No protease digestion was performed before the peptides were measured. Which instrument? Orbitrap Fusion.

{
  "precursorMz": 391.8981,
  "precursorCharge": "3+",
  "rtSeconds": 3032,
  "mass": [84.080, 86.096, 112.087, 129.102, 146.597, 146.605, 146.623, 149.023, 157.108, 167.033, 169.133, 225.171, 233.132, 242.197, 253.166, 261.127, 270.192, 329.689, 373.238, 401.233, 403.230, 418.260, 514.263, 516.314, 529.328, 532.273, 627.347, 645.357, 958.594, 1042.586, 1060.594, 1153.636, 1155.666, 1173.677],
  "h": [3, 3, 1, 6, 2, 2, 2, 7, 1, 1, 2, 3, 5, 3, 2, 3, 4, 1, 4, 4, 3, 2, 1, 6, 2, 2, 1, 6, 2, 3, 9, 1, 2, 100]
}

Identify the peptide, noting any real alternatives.
1. RLMKELRDI	confident, 99%

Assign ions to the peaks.
m/z 403.23: y_3
m/z 516.31: y_4
m/z 645.36: y_5
m/z 270.19: b_2
m/z 401.23: b_3
m/z 529.33: b_4
m/z 329.69: b_5^2
m/z 1042.59: b_8
m/z 627.35: y_5-H2O
m/z 253.17: b_2-NH3
m/z 242.20: a_2
m/z 373.24: a_3
m/z 1173.68: p
m/z 514.26: int. ELRD
m/z 84.08: Imm-K-NH3
m/z 86.10: Imm-L/I
m/z 112.09: Imm-R-NH3

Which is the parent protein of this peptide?
Ubiquitin-conjugating enzyme E2 Q1 (UBE2Q1, Q7Z7E8), residues 255 to 263 (other genes whose proteins hold it: 1).

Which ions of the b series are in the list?
b2, b3, b4, b5 and b8.